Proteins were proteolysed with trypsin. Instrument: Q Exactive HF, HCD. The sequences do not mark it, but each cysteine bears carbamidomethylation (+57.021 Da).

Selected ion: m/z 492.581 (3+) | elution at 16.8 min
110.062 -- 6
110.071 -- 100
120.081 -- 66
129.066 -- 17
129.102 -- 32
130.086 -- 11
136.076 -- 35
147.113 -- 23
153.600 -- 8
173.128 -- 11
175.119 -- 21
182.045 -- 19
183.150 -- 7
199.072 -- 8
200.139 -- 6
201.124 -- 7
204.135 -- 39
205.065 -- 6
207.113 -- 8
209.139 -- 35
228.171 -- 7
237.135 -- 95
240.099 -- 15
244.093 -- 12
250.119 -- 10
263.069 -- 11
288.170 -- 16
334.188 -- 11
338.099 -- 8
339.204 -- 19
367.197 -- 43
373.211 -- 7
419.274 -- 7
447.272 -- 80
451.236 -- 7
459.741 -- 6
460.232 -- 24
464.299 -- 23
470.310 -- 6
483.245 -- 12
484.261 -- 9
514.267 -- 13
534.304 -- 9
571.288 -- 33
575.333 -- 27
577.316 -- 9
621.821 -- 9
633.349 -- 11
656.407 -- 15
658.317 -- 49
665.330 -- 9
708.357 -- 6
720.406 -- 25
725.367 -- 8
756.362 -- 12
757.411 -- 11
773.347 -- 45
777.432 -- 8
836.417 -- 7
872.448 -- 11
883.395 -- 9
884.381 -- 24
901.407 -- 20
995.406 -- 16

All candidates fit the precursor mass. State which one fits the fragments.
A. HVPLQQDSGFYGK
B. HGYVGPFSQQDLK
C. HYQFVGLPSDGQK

Choice A, HVPLQQDSGFYGK.

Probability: 99%
Annotated peaks: 110.071 H immonium, 120.081 F immonium, 129.102 y1-H2O, 130.086 y1-NH3, 136.076 Y immonium, 147.113 y1, 204.135 y2, 209.139 a2, 237.135 b2, 244.093 int. QD, 288.170 b5++, 334.188 b3, 339.204 int. PLQ, 367.197 y3, 419.274 a4, 447.272 b4, 514.267 y4, 571.288 y5, 575.333 b5, 658.317 y6, 773.347 y7, 883.395 y8-H2O, 884.381 y8-NH3, 901.407 y8